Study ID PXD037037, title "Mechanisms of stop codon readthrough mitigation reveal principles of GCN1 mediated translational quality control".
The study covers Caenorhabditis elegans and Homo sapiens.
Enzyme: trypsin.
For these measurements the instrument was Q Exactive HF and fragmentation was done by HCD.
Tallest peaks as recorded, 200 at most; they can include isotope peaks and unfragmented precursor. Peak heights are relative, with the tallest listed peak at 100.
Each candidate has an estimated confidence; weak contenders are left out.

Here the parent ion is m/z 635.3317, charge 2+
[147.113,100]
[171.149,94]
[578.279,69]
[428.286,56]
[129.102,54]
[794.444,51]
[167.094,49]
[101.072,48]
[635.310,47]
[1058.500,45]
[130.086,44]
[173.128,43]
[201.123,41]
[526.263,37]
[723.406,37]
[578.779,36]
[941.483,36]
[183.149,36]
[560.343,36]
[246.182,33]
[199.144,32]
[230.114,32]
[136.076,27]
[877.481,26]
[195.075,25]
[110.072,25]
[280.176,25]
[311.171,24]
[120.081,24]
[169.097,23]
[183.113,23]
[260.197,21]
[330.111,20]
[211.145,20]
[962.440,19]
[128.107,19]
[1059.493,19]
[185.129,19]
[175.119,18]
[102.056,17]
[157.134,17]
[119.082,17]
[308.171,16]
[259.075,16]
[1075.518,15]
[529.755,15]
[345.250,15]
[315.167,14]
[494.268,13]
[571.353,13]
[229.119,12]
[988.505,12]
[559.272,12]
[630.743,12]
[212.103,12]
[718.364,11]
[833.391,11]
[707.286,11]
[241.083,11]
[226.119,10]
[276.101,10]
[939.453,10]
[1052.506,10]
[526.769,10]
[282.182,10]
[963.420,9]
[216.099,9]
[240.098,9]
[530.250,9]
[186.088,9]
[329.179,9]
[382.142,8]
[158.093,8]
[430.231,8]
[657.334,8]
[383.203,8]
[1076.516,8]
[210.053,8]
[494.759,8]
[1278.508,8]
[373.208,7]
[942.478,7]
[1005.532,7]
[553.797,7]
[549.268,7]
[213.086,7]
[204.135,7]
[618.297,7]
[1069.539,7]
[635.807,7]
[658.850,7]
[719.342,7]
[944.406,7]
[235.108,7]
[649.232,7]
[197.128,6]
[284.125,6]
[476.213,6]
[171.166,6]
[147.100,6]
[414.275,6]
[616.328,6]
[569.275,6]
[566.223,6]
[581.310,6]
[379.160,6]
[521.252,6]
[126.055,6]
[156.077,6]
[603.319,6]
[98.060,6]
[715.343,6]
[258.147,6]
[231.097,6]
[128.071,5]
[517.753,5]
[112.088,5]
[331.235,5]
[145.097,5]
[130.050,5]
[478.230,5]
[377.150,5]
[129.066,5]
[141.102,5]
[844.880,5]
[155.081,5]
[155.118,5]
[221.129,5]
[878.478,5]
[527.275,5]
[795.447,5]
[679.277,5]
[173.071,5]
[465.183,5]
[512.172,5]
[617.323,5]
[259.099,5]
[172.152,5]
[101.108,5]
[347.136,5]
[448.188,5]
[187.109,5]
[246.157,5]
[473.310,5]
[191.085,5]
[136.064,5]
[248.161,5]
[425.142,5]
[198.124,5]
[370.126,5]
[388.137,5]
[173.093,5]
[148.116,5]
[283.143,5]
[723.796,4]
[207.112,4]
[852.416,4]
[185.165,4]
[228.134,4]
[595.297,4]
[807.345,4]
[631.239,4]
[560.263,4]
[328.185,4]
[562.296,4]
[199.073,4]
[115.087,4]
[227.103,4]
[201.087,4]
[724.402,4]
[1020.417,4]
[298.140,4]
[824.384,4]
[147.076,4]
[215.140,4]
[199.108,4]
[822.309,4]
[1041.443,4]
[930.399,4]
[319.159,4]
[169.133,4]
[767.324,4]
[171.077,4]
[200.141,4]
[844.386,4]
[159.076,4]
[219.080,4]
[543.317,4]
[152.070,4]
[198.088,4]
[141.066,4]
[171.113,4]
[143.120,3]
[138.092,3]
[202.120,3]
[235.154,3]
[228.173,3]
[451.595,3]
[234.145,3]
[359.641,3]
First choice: VTQM[+15.9949]AYSQVVK [99%]
Modifications: oxidation on M4 | Molecular formula: C55H92N14O18S | Mass error: +4.2 ppm | Explained intensity: 33% | Backbone bonds with an ion: 9 of 10 | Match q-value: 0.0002 | Protein match: AFG3-like protein spg-7 (spg-7, Q9N3T5) | Precursor neutral mass: 1268.649 Da
Fragment ions:
* 147.11 = y1
* 246.18 = y2
* 345.25 = y3
* 473.31 = y4
* 560.34 = y5
* 723.41 = y6
* 794.44 = y7
* 941.48 = y8
* 1069.54 = y9
* 201.12 = b2
* 329.18 = b3
* 476.21 = b4
* 129.10 = y1-H2O
* 130.09 = y1-NH3
* 228.17 = y2-H2O
* 543.32 = y5-NH3
* 877.48 = y8-CH4SO
* 1005.53 = y9-CH4SO
* 1052.51 = y9-NH3
* 526.26 = y9-H2O^2
* 183.11 = b2-H2O
* 311.17 = b3-H2O
* 173.13 = a2
* 315.17 = int. SQV
* 347.14 = int. QM[+15.9949]A
* 377.15 = int. TQM[+15.9949]
* 379.16 = int. YSQ
* 382.14 = int. M[+15.9949]AY
* 448.19 = int. TQM[+15.9949]A
* 478.23 = int. YSQV
* 101.07 = Q immonium
* 101.11 = K immonium
* 136.08 = Y immonium
* 148.12 = y1 isotope
* 526.77 = y9-H2O^2 isotope
* 527.28 = y9-H2O^2 2nd isotope
* 795.45 = y7 isotope
* 878.48 = y8-CH4SO isotope